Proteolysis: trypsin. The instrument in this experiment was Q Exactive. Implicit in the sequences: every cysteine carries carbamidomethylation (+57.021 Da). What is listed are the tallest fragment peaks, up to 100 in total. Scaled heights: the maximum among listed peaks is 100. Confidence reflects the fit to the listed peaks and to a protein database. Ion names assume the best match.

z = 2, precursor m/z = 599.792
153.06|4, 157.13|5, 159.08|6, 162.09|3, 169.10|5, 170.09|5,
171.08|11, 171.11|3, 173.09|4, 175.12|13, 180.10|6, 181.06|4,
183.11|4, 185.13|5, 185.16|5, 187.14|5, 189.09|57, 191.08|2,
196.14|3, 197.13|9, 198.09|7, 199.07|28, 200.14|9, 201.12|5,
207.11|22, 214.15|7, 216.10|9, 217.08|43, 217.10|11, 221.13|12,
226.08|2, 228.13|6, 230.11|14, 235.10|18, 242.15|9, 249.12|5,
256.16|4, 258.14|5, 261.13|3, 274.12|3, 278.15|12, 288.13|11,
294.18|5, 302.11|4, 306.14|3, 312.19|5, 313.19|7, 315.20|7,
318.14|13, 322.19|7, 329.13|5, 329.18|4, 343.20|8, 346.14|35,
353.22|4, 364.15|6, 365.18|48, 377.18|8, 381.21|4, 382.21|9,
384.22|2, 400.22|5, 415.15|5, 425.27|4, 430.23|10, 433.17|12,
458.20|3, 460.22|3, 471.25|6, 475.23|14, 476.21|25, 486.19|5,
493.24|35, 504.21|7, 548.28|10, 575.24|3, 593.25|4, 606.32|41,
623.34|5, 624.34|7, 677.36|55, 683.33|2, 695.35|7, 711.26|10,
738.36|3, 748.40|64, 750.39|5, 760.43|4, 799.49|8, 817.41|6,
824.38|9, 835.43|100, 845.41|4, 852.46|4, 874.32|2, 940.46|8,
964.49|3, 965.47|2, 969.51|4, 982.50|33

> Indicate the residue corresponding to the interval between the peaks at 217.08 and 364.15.
The two peaks differ by 147.07; this matches phenylalanine (F), residue mass 147.07.

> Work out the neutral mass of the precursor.
The m/z less the proton mass (1.00728), all multiplied by 2, is 1197.569 Da.

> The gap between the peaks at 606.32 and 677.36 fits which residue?
The match is alanine (A): gap 71.04, residue mass 71.04.

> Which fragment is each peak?
AI-CO internal 157.13 | SA internal 159.08 | AI internal 185.13 | a2 189.09 | QS-H2O internal 198.09 | b2-H2O 199.07 | FS-CO internal 207.11 | IQ-CO internal 214.15 | QS internal 216.10 | b2 217.08 | FS-H2O internal 217.10 | TF-CO internal 221.13 | SAA internal 230.11 | FS internal 235.10 | IQ internal 242.15 | TF internal 249.12 | AAI internal 256.16 | y2-NH3 261.13 | y2 278.15 | FSA-H2O internal 288.13 | FSA internal 306.14 | AIQ internal 313.19 | IQS internal 329.18 | SAAI internal 343.20 | b3-H2O 346.14 | b3 364.15 | y3 365.18 | FSAA internal 377.18 | AAIQ internal 384.22 | AIQS internal 400.22 | b4-H2O 433.17 | IQSM internal 460.22 | y4-H2O 475.23 | y4-NH3 476.21 | y4 493.24 | b5-H2O 504.21 | b6-H2O 575.24 | b6 593.25 | y5 606.32 | y6 677.36 | y7 748.40 | y8-H2O 817.41 | y8 835.43 | y9-H2O 964.49 | y9-NH3 965.47 | y9 982.50

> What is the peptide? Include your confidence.
DTFSAAIQSMK - high, 99%

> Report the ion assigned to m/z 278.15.
The identity of the m/z 278.15 peak is y2: the last 2 residues (MK), charge 1+.

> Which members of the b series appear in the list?
b2, b3 and b6.

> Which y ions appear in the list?
y2, y3, y4, y5, y6, y7, y8 and y9.